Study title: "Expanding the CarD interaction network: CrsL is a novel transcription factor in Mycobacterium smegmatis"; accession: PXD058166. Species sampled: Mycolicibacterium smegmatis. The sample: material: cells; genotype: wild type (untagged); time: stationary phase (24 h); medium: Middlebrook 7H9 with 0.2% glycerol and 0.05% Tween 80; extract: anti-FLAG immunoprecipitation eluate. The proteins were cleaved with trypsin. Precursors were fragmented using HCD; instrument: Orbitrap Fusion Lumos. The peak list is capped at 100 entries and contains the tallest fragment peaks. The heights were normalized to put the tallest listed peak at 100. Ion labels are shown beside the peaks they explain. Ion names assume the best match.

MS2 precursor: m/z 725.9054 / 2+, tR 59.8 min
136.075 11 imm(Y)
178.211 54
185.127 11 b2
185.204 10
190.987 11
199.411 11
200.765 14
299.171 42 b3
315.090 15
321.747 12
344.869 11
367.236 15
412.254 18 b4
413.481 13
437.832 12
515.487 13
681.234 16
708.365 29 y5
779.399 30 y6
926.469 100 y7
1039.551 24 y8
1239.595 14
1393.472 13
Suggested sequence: LANLLFAYELQR
Posterior probability: 0.99
Mods: none; Elemental formula: C68H107N17O18; Calculated monoisotopic mass: 1449.7980 Da; Matched intensity: 53%; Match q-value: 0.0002; Protein: Short chain dehydrogenase (MSMEG_0863, A0QQS8); Order taken from the database: L1-A2, Y8-R12